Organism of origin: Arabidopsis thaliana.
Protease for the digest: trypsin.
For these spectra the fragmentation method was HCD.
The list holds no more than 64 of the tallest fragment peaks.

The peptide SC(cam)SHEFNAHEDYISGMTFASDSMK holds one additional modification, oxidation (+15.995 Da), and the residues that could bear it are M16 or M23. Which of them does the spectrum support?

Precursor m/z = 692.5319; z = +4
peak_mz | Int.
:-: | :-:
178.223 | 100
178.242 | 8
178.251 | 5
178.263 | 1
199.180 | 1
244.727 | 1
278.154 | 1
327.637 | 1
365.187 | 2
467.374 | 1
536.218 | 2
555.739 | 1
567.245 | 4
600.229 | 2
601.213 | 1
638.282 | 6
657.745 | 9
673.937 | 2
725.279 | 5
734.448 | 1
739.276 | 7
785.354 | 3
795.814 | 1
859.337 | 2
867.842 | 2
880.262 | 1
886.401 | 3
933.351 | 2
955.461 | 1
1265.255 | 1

Modification site M16, peptide SC(cam)SHEFNAHEDYISGM(ox)TFASDSMK. Fits M16, not M23: y5 at 567.245, y6 at 638.282 and y7 at 785.354.

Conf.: firm
Peaks accounted for: 278.154 y2 | 365.187 y3 | 567.245 y5 | 600.229 b10^2+ | 601.213 b5 | 638.282 y6 | 657.745 b11^2+ | 739.276 b12^2+ | 785.354 y7 | 795.814 b13^2+ | 859.337 b15-17^2+ | 867.842 b15^2+ | 886.401 y8 | 933.351 b8